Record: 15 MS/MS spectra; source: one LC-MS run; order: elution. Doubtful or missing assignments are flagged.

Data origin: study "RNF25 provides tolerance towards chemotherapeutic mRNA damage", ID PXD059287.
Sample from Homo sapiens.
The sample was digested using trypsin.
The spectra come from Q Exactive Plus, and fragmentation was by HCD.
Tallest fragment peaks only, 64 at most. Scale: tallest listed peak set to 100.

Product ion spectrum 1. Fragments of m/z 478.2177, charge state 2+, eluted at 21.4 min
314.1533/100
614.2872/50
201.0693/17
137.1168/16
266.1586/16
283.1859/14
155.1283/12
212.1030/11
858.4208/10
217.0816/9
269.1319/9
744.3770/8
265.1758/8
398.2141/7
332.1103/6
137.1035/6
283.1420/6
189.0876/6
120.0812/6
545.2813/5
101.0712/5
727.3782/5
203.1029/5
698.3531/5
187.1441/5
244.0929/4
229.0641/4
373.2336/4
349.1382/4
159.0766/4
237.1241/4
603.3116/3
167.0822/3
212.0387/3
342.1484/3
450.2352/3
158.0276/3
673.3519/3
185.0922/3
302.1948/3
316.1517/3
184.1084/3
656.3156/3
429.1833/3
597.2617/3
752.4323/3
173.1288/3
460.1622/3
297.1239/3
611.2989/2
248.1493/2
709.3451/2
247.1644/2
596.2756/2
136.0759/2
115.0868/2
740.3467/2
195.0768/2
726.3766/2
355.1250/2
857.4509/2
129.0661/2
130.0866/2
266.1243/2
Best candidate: C[+125.0477]ISEDQK[+8.0142]
Confidence: 0.90
Peak annotations: 314.15 (a(2)); 614.29 (y(5)); 201.07 (a(1)); 137.12 (y(1)-H2O); 266.16 (y(2)-NH3); 283.19 (y(2)); 155.13 (y(1)); 217.08 (int. SE); 265.18 (y(2)-H2O); 398.21 (y(3)); 332.11 (int. SED); 189.09 (int. SE-CO); 101.07 (immonium Q); 727.38 (y(6)); 244.09 (int. DQ); 342.15 (b(2)); 429.18 (b(3)); 597.26 (y(5)-NH3); 596.28 (y(5)-H2O)

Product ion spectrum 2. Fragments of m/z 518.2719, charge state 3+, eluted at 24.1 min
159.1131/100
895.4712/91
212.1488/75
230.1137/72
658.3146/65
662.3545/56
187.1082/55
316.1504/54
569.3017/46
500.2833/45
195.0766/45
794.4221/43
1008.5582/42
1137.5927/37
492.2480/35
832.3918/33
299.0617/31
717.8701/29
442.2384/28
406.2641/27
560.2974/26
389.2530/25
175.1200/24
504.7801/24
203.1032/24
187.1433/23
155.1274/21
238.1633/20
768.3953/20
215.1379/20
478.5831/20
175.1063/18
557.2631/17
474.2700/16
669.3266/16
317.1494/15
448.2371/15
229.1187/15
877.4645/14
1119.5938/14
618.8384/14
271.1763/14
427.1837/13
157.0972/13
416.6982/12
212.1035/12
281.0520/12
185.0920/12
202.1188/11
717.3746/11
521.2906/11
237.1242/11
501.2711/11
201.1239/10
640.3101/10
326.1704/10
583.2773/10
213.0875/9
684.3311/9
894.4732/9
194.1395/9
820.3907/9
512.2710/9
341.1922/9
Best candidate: TQSVEITK[+8.0142]TDTEGK[+8.0142]
Confidence: 0.99
Peak annotations: 159.11 (int. SV-CO); 895.47 (y(8)); 212.15 (y(2)); 230.11 (b(2)); 658.31 (y(6)); 662.35 (y(12)^2+); 187.11 (int. SV); 316.15 (int. SVE); 569.30 (y(10)^2+); 794.42 (y(7)); 1008.56 (y(9)); 1137.59 (y(10)); 717.87 (y(13)-NH3^2+); 442.24 (y(4)); 560.30 (y(10)-H2O^2+); 504.78 (y(9)^2+); 187.14 (int. IT-CO); 155.13 (y(1)); 238.16 (int. TK[+8.0142]); 215.14 (int. IT); 557.26 (y(5)); 317.15 (b(3)); 448.24 (y(8)^2+); 229.12 (int. VE); 877.46 (y(8)-H2O); 1119.59 (y(10)-H2O); 618.84 (y(11)^2+); 212.10 (b(2)-H2O); 202.12 (a(2)); 717.37 (y(13)-H2O^2+); 201.12 (int. VE-CO); 640.31 (y(6)-H2O); 213.09 (b(2)-NH3); 194.14 (y(2)-H2O); 512.27 (prec-H2O^3+); 341.19 (y(3))

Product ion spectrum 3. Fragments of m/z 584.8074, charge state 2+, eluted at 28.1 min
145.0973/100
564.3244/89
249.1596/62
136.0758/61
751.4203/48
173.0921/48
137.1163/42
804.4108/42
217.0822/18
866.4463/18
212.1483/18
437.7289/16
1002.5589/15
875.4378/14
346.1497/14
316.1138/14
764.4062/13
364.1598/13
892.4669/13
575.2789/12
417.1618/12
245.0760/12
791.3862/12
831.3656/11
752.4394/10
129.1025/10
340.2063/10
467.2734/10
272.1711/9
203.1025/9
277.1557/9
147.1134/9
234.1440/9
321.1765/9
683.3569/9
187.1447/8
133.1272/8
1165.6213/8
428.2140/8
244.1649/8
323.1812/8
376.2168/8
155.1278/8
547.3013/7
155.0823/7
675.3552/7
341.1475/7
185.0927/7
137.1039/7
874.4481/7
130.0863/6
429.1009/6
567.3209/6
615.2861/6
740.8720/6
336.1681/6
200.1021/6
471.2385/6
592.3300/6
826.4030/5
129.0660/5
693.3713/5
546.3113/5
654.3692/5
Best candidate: YIQAEPPTNK[+8.0142]
Confidence: 0.99
Peak annotations: 564.32 (y(5)); 249.16 (a(2)); 136.08 (immonium Y); 137.12 (y(1)-H2O); 437.73 (y(8)-H2O^2+); 875.44 (y(8)-NH3); 764.41 (y(7)); 892.47 (y(8)); 467.27 (y(4)); 277.16 (b(2)); 155.13 (y(1)); 547.30 (y(5)-NH3); 675.36 (y(6)-H2O); 874.45 (y(8)-H2O); 693.37 (y(6)); 546.31 (y(5)-H2O)

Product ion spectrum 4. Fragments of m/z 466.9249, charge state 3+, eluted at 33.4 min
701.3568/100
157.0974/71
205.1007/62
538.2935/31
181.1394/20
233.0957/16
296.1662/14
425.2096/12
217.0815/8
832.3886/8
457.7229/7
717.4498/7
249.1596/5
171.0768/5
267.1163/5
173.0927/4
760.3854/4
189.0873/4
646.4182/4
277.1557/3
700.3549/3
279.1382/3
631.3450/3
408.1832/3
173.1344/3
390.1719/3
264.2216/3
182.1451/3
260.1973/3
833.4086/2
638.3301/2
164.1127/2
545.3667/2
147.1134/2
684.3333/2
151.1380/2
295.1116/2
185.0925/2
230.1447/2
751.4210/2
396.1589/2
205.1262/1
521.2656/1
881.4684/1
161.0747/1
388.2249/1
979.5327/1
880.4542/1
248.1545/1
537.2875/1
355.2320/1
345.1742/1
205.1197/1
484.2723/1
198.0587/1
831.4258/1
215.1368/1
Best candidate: TADK[+4.0251]VELGDSDLK[+4.0251]
Confidence: 0.65
Peak annotations: 173.09 (b(2)); 264.22 (y(2)); 638.33 (y(6)); 151.14 (y(1)); 751.42 (y(7)); 979.53 (y(9)); 880.45 (y(8))

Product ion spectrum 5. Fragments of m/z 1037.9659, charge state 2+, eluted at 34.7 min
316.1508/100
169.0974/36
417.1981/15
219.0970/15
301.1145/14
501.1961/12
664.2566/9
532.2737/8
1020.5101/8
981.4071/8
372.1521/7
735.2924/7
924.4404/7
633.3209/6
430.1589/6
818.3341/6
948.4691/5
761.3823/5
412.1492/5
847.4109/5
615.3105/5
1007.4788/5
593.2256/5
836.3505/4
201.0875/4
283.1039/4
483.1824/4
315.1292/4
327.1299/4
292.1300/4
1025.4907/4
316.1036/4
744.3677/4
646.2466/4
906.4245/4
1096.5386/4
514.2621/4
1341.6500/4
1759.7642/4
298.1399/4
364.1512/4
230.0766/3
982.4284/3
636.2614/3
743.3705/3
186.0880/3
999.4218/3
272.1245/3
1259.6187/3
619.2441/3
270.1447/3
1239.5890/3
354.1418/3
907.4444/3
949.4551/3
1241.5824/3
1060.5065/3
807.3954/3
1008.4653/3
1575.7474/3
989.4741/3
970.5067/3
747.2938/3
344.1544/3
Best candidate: ADGGAEYATYQTK[+114.0429]STTPAE
Confidence: 0.99
Peak annotations: 316.15 (y(3)); 169.10 (int. PA); 417.20 (y(4)); 219.10 (y(2)); 301.11 (b(4)); 501.20 (b(6)); 664.26 (b(7)); 532.27 (int. TK[+114.0429]ST); 981.41 (b(10)-H2O); 372.15 (b(5)); 735.29 (b(8)); 818.33 (b(9)-H2O); 948.47 (y(8)); 847.41 (y(7)); 836.35 (b(9)); 201.09 (y(2)-H2O); 283.10 (b(4)-H2O); 483.18 (b(6)-H2O); 315.13 (int. GGAE); 292.13 (int. YQ); 646.25 (b(7)-H2O); 1759.76 (b(16)); 298.14 (y(3)-H2O); 364.15 (int. AEY); 230.08 (int. DGG); 636.26 (a(7)); 186.09 (int. GGA); 999.42 (b(10)); 270.14 (int. TPA); 1239.59 (y(10)); 354.14 (b(5)-H2O); 344.15 (a(5))

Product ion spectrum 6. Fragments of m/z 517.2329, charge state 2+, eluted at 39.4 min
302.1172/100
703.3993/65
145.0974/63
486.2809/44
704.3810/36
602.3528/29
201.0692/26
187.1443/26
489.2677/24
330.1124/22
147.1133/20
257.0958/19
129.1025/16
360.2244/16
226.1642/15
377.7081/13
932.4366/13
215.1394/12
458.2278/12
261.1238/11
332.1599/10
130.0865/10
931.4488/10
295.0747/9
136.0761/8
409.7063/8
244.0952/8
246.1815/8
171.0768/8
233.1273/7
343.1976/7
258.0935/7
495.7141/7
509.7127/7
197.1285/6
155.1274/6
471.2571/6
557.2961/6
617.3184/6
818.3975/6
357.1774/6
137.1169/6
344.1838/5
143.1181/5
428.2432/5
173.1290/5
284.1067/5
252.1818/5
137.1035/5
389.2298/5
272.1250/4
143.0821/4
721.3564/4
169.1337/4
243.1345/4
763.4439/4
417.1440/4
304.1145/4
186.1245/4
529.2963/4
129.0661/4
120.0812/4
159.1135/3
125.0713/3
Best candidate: TC[+125.0477]SMPYAK[+8.0142]
Confidence: 0.85
Peak annotations: 302.12 (a(2)); 486.28 (y(4)); 330.11 (b(2)); 226.16 (y(2)); 332.16 (int. PYA); 136.08 (immonium Y); 155.13 (y(1)); 617.32 (y(5)); 137.12 (y(1)-H2O); 389.23 (y(3)); 417.14 (b(3))

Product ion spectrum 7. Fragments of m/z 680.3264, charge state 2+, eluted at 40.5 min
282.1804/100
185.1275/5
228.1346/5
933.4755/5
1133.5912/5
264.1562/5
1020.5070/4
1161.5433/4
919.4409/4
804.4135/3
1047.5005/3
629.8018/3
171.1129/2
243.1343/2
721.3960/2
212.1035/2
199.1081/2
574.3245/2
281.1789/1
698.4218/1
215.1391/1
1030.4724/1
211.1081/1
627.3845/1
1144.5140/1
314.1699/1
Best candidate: TPNQDTEFLER[+10.0083]
Confidence: 0.99
Peak annotations: 185.13 (y(1)); 1161.54 (y(9)); 919.44 (y(7)); 804.41 (y(6)); 1047.50 (y(8)); 629.80 (y(10)^2+); 171.11 (a(2)); 199.11 (b(2)); 574.32 (y(4)); 1030.47 (y(8)-NH3); 1144.51 (y(9)-NH3); 314.17 (y(2))

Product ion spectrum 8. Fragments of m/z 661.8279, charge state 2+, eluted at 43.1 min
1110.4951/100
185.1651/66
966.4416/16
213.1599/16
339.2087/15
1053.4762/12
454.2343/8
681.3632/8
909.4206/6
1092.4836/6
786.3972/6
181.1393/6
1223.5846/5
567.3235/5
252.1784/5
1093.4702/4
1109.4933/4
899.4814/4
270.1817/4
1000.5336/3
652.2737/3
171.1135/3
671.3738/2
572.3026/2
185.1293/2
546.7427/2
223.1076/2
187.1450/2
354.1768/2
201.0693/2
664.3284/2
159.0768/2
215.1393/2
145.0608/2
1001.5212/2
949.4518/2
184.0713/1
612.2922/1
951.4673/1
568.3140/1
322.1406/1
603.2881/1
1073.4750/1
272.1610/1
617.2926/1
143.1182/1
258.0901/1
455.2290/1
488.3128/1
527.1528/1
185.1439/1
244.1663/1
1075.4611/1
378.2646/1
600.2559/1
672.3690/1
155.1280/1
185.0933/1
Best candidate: VIGSGC[+125.0477]NLDSAR[+6.0201]
Confidence: 0.90
Peak annotations: 1110.50 (y(10)); 185.17 (a(2)); 966.44 (y(8)); 213.16 (b(2)); 339.21 (y(3)); 1053.48 (y(9)); 454.23 (y(4)); 681.36 (y(6)); 909.42 (y(7)); 1092.48 (y(10)-H2O); 181.14 (y(1)); 1223.58 (y(11)); 567.32 (y(5)); 252.18 (y(2)); 1093.47 (y(10)-NH3); 270.18 (b(3)); 171.11 (int. IG); 546.74 (y(10)-H2O^2+); 159.08 (int. SA); 145.06 (int. GS); 612.29 (y(11)^2+); 603.29 (y(11)-H2O^2+); 143.12 (int. IG-CO)

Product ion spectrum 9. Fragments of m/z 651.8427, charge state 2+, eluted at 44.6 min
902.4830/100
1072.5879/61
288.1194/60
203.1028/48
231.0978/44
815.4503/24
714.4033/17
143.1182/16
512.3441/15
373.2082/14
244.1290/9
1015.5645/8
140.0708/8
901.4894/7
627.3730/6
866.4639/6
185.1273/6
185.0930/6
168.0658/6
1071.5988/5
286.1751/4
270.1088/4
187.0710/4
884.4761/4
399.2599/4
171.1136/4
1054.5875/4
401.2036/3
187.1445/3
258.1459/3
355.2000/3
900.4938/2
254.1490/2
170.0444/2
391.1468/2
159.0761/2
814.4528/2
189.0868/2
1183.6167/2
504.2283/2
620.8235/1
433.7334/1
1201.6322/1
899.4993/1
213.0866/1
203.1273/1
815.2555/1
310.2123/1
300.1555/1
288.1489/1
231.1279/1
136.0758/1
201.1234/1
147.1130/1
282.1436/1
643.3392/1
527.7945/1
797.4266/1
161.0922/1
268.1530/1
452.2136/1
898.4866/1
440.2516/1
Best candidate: TEGISTSDIITR[+10.0083]
Confidence: 0.99
Peak annotations: 902.48 (y(8)); 1072.59 (y(10)); 288.12 (b(3)); 203.10 (a(2)); 231.10 (b(2)); 815.45 (y(7)); 714.40 (y(6)); 143.12 (int. GI-CO); 512.34 (y(4)); 373.21 (a(4)); 1015.56 (y(9)); 627.37 (y(5)); 185.13 (y(1)); 286.18 (y(2)); 270.11 (b(3)-H2O); 187.07 (int. EG); 884.48 (y(8)-H2O); 399.26 (y(3)); 171.11 (int. GI); 1054.59 (y(10)-H2O); 401.20 (b(4)); 258.15 (int. GIS); 391.15 (int. STSD); 159.08 (int. EG-CO); 189.09 (int. ST); 1183.62 (y(11)-H2O); 1201.63 (y(11)); 213.09 (b(2)-H2O); 300.16 (int. EGI); 201.12 (int. IS); 282.14 (int. EGI-H2O); 527.79 (y(10)-H2O^2+); 161.09 (int. ST-CO)

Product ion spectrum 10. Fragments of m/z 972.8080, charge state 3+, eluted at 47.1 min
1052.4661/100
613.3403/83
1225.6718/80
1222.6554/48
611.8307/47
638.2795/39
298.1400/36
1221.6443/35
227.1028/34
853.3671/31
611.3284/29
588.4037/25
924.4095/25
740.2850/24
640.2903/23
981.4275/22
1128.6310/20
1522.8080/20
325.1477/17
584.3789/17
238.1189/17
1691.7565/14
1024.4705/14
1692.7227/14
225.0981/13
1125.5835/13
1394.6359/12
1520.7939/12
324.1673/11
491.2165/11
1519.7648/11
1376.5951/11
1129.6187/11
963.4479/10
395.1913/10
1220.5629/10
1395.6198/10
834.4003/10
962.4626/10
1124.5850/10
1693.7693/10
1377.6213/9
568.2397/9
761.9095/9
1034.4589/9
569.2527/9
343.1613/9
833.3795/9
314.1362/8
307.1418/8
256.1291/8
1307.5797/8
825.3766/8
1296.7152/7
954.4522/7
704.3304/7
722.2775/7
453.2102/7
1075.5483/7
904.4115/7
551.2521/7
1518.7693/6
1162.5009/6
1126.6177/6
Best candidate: SHVEDGDIAGAPASSPEAPPAEQDPVQLK[+4.0251]
Confidence: 0.99
Peak annotations: 1052.47 (b(11)); 613.34 (y(11)^2+); 1225.67 (y(11)); 638.28 (int. PPAEQD); 298.14 (int. PEA); 227.10 (int. PE); 853.37 (b(8)); 588.40 (y(5)); 924.41 (b(9)); 740.29 (b(7)); 981.43 (b(10)); 1128.63 (y(10)); 1522.81 (y(14)); 238.12 (int. PAS-H2O); 1691.76 (b(18)); 1024.47 (a(11)); 225.10 (b(2)); 1394.64 (b(15)); 324.17 (b(3)); 491.22 (b(10)^2+); 1376.60 (b(15)-H2O); 395.19 (int. PEAP); 1220.56 (b(13)); 568.24 (b(5)); 761.91 (y(14)^2+); 1034.46 (b(11)-H2O); 343.16 (int. PASS); 314.14 (int. SPE); 256.13 (int. PAS); 1307.58 (b(14)); 825.38 (a(8)); 1296.72 (y(12)); 722.28 (b(7)-H2O); 453.21 (b(4))

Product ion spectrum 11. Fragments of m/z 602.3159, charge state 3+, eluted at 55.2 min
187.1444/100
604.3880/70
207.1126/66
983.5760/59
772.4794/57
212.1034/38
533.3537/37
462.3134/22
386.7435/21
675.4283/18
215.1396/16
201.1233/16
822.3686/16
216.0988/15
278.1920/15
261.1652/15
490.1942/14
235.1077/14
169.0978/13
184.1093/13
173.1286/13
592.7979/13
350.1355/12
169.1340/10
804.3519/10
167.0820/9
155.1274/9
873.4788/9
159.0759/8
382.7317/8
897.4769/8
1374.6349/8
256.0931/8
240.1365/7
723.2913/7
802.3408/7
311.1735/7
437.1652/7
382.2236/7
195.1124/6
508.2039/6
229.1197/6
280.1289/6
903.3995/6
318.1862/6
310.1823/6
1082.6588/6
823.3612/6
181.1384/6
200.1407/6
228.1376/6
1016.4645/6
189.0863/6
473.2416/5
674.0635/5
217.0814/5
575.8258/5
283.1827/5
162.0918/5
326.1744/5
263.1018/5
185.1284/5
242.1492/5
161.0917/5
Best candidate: SFDSASQVPNPAAAAIPR[+6.0201]
Confidence: 0.99
Peak annotations: 604.39 (y(6)); 207.11 (a(2)); 983.58 (y(10)); 772.48 (y(8)); 212.10 (int. PN); 533.35 (y(5)); 462.31 (y(4)); 386.74 (y(8)^2+); 675.43 (y(7)); 822.37 (b(8)); 216.10 (int. SQ); 278.19 (y(2)); 261.17 (y(2)-NH3); 490.19 (b(5)-H2O); 235.11 (b(2)); 169.10 (int. PA); 184.11 (int. PN-CO); 350.14 (b(3)); 804.35 (b(8)-H2O); 159.08 (int. SA); 240.14 (int. PAA); 723.29 (b(7)); 311.17 (int. VPN); 437.17 (b(4)); 508.20 (b(5)); 181.14 (y(1)); 263.10 (int. FD); 185.13 (int. AI)

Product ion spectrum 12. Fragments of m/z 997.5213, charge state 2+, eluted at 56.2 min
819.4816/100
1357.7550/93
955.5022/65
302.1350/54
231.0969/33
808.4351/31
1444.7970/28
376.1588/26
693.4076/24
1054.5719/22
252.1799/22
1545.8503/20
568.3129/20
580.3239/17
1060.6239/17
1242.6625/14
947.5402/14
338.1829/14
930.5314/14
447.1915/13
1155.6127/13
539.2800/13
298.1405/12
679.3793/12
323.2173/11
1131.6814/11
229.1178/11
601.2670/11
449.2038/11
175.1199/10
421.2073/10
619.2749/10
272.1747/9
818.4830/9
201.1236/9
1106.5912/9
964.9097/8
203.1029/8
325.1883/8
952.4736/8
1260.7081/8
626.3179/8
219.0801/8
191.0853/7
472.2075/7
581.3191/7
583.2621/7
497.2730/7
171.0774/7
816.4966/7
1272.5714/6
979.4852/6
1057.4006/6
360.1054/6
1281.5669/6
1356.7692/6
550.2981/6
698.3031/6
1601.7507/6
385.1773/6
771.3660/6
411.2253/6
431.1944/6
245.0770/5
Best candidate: TEAFTSPEALQPGGTALAPK[+8.0142]
Confidence: 0.99
Peak annotations: 819.48 (y(9)); 1357.76 (y(14)); 302.14 (b(3)); 231.10 (b(2)); 1444.80 (y(15)); 252.18 (y(2)); 1545.85 (y(16)); 1060.62 (y(11)); 947.54 (y(10)); 539.28 (int. PEALQ); 298.14 (int. PEA); 679.38 (y(14)^2+); 323.22 (y(3)); 449.20 (b(4)); 421.21 (a(4)); 619.27 (b(6)-H2O); 203.10 (a(2)); 1260.71 (y(13)); 497.27 (int. PGGTAL); 411.23 (int. PEAL); 431.19 (b(4)-H2O)

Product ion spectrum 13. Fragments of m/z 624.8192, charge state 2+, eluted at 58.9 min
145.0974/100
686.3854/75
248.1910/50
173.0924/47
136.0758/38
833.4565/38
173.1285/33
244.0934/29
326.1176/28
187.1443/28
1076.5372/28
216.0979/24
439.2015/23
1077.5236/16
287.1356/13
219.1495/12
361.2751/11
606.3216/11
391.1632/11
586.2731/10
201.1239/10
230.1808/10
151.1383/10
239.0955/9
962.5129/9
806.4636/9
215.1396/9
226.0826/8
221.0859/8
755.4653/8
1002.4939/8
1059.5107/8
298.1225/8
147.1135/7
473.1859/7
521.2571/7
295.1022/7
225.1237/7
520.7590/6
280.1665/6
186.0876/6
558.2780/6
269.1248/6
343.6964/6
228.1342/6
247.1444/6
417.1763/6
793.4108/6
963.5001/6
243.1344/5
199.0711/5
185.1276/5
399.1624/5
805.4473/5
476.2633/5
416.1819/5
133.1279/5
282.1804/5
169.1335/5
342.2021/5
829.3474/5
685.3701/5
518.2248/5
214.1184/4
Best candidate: TANEFPC[+125.0477]LPK[+4.0251]
Confidence: 0.85
Peak annotations: 145.10 (a(2)); 686.39 (y(5)); 248.19 (y(2)); 173.09 (b(2)); 833.46 (y(6)); 244.09 (int. NE); 326.12 (int. PC[+125.0477]); 1076.54 (y(8)); 216.10 (int. NE-CO); 439.20 (int. PC[+125.0477]L); 287.14 (b(3)); 361.28 (y(3)); 391.16 (int. NEF); 586.27 (int. FPC[+125.0477]L); 230.18 (y(2)-H2O); 151.14 (y(1)); 226.08 (int. NE-H2O); 1059.51 (y(8)-NH3); 298.12 (int. PC[+125.0477]-CO); 473.19 (int. FPC[+125.0477]); 186.09 (int. AN); 269.12 (b(3)-H2O); 343.70 (y(5)^2+); 416.18 (b(4)); 133.13 (y(1)-H2O)

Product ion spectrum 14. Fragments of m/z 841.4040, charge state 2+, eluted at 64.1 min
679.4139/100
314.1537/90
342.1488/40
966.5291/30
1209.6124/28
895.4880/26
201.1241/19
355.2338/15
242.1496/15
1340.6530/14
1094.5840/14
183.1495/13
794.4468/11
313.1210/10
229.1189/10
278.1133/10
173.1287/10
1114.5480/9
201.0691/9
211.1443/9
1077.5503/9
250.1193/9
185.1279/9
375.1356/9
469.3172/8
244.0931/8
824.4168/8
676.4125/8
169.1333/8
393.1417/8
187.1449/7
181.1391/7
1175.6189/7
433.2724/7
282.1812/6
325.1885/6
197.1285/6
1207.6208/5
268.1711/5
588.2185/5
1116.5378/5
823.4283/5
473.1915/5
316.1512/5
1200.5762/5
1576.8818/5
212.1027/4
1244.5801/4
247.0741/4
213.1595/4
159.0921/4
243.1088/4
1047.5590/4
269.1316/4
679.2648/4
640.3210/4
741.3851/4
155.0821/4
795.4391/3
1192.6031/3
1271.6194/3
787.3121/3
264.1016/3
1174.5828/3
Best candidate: C[+125.0477]LMDQATDPNILGR[+10.0083]
Confidence: 0.90
Peak annotations: 679.41 (y(6)); 314.15 (a(2)); 342.15 (b(2)); 966.53 (y(9)); 1209.61 (y(11)); 895.49 (y(8)); 355.23 (y(3)); 242.15 (y(2)); 1340.65 (y(12)); 1094.58 (y(10)); 794.45 (y(7)); 201.07 (a(1)); 1077.55 (y(10)-NH3); 185.13 (y(1)); 375.14 (int. MDQ); 244.09 (int. DQ); 325.19 (int. PNI); 588.22 (b(4)); 473.19 (b(3)); 212.10 (int. PN); 247.07 (int. MD); 787.31 (b(6))

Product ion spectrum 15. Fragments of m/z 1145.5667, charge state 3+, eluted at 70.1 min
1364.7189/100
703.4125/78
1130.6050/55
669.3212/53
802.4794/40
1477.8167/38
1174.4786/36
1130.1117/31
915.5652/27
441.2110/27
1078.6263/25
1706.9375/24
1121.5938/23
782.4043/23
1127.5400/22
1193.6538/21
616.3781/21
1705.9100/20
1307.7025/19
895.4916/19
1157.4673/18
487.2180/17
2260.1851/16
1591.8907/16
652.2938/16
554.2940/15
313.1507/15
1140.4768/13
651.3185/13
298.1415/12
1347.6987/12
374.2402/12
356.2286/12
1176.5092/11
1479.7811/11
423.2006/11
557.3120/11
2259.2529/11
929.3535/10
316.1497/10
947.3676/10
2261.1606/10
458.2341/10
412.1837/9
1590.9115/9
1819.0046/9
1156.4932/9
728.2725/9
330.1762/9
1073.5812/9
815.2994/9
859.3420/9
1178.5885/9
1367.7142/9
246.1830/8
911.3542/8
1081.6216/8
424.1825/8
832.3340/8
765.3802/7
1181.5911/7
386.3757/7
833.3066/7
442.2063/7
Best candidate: DLSNGSEEDNLPN[+0.9840]TQLDLLGNDYLVSK[+114.0429]QVK with an M+1 precursor
Confidence: 0.40
Alternative assignments: DLSNGSEEDNLPNTQLDLLGNDYLVSK[+114.0429]QVK with an M+2 precursor, 0.40; DLSNGSEEDNLPNTQ[+0.9840]LDLLGNDYLVSK[+114.0429]QVK with an M+1 precursor, 0.05
Peak annotations under the best match: 1364.72 (y(11)); 703.41 (y(5)); 1130.61 (y(19)^2+); 802.48 (y(6)); 1477.82 (y(12)); 1174.48 (b(11)); 915.57 (y(7)); 1078.63 (y(8)); 1121.59 (y(19)-H2O^2+); 1193.65 (y(9)); 616.38 (y(4)); 1705.91 (y(14)); 1307.70 (y(10)); 1157.47 (b(11)-NH3); 487.22 (b(5)); 2260.19 (y(19)); 298.14 (b(3)-H2O); 1347.70 (y(11)-NH3); 374.24 (y(3)); 356.23 (y(3)-H2O); 929.35 (b(9)-H2O); 316.15 (b(3)); 947.37 (b(9)); 458.23 (int. SK[+114.0429]Q); 412.18 (b(4)-H2O); 1590.91 (y(13)); 1819.00 (y(15)); 1156.49 (b(11)-H2O); 330.18 (int. SK[+114.0429]); 815.30 (b(8)-NH3); 246.18 (y(2)); 832.33 (b(8))